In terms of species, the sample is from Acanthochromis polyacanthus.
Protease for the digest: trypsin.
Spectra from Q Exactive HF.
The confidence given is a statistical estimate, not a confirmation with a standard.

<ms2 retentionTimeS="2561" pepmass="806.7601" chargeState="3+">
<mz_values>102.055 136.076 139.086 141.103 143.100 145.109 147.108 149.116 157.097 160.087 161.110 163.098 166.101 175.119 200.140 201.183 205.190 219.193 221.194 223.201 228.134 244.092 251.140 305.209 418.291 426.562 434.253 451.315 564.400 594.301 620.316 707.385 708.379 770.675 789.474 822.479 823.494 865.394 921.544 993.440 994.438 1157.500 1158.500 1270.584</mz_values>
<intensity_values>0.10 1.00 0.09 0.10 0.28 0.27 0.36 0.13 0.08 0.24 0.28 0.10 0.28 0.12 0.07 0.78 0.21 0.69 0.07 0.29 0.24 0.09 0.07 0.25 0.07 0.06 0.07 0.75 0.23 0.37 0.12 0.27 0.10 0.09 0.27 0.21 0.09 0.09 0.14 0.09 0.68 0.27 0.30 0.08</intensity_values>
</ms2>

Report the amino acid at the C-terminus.
Lysine (K).

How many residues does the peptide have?
Residue count: 15.

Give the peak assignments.
136.08 Imm-Y, 451.32 y1, 994.44 b6, 1158.50 b7 M+1, 1157.50 b7, 305.21 tag ion, 564.40 y2, 822.48 y4, 921.54 y5, 620.32 b3, 102.06 Imm-E, 865.39 b5, 1270.58 b8, 434.25 b1

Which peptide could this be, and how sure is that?
1. [+304.2054]-EDAMNEYINLVEELK[+304.2054]: secure

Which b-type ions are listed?
b1, b3, b5, b6, b7 and b8.

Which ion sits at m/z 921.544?
The peak at m/z 921.544 belongs to y5, i.e. the last 5 residues (VEELK), charge 1+.